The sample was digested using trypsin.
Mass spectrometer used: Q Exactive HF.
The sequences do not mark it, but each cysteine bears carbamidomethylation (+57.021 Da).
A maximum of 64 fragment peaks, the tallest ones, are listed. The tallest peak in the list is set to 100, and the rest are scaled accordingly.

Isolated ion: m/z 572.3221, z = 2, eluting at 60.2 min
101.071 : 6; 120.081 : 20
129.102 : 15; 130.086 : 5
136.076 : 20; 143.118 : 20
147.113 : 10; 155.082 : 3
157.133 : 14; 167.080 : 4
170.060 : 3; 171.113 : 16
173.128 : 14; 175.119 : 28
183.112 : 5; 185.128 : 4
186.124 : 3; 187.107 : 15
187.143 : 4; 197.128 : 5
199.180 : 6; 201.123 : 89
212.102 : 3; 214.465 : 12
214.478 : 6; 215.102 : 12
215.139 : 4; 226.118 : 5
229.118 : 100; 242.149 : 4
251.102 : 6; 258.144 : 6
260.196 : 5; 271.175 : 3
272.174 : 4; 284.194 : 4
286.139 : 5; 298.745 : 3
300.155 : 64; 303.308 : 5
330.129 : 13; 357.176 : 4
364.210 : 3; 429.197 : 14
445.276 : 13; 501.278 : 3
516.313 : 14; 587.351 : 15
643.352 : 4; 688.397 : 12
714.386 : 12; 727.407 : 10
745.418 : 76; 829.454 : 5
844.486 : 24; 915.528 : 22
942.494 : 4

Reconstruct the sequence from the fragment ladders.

In neutral form, the 2+ precursor at m/z 572.3221 has a mass of 1142.630 Da.

Reading from the C-terminal end, the y series starts at water plus a proton (19.018):
y1 147.113: +128.095 = K
y2 260.196: +113.083 = L/I
y4 445.276: +185.080 = tentatively A + N, or G + Q, order unknown
y5 516.313: +71.037 = A
y6 587.351: +71.038 = A
y7 688.397: +101.046 = T
y8 745.418: +57.021 = G
y9 844.486: +99.068 = V
y10 915.528: +71.042 = A
Delta mass, final y ion to intact peptide (MH+): 228.11 = tentatively D + L/I, or E + V, or M + P, order unknown

b series read N-terminus first; origin at a proton (1.007):
b2 229.118: +228.111 = tentatively D + L/I, or E + V, or M + P, order unknown
b3 300.155: +71.037 = A

What the steps support is [228.111]AVGTAA[185.080]LK; they leave the rest open. Mass does not tell L from I, so L stands for either.

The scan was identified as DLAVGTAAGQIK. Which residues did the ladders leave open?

DL accounts for the 228.111 gap (calc. 228.111).
GQ accounts for the 185.080 gap (calc. 185.080).
Its calculated mass is 1142.630 Da, and the precursor gives 1142.630.

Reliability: 99%
Marked peaks: y1+ +K (147.113); y2+ +I (260.196); y4+ +GQ (445.276); y5+ +A (516.313); y6+ +A (587.351); y7+ +T (688.397); y8+ +G (745.418); y9+ +V (844.486); y10+ +A (915.528); b2+ +DL (229.118); b3+ +A (300.155); y1-H2O+ (129.102); y1-NH3+ (130.086); y8-H2O+ (727.407); y8-H2O++ (364.210); a2+ (201.123); AV-CO internal (143.118); LA-CO internal (157.133); AV internal (171.113); LA internal (185.128); QI internal (242.149); VGT internal (258.144); LAV internal (284.194); Imm-Q (101.071)